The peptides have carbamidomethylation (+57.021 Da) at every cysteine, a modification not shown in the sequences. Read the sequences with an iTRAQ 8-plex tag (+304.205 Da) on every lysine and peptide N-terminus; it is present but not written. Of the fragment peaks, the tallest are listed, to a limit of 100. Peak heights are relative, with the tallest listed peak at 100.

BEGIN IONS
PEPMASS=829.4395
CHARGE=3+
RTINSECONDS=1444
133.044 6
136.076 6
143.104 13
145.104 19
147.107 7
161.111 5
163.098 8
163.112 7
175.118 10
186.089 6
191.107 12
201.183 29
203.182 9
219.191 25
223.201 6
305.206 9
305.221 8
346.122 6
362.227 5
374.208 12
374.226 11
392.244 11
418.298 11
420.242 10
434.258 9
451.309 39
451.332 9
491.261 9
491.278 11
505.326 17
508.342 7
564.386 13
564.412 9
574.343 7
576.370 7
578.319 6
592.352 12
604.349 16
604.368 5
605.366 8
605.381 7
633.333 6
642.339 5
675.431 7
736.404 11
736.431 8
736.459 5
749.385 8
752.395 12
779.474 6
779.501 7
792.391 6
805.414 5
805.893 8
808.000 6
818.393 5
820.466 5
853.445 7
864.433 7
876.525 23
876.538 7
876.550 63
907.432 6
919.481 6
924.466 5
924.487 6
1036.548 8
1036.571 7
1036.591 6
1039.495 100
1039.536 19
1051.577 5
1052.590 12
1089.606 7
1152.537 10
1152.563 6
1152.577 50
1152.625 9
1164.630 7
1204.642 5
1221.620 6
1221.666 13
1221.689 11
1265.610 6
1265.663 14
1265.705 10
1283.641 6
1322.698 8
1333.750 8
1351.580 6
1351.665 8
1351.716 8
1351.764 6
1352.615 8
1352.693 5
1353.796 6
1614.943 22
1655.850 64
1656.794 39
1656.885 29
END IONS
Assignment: SISCTADIIGQCPSQLK
Certainty: secure, 99%
Also possible: n/a
Mods: only the fixed ones
Theoretical neutral mass: 2485.3130 Da
Precursor mass error: -6.6 ppm
Backbone bonds with an ion: 14 of 16
Peak identities: y2 = 564.412, y4 = 779.501, y5 = 876.550, y6 = 1036.571, y7 = 1164.630, y8 = 1221.666, b1 = 392.244, b2 = 505.326, b3 = 592.352, b4 = 752.395, b5 = 853.445, b6 = 924.466, b7 = 1039.495, b8 = 1152.577, b9 = 1265.663, b10 = 1322.698, y3-NH3 = 675.431, y8-NH3 = 1204.642, y16-NH3^2+ = 1039.536, b3-H2O = 574.343, immonium C(cam) = 133.044

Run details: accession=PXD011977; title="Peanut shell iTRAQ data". The analysed material came from Arachis hypogaea. The sample: run type: fraction series; material: shell; extract: high-pH reversed-phase peptide fraction; itraq channels: mixed treatment conditions. Cleaved with trypsin. Instrument: TripleTOF 5600.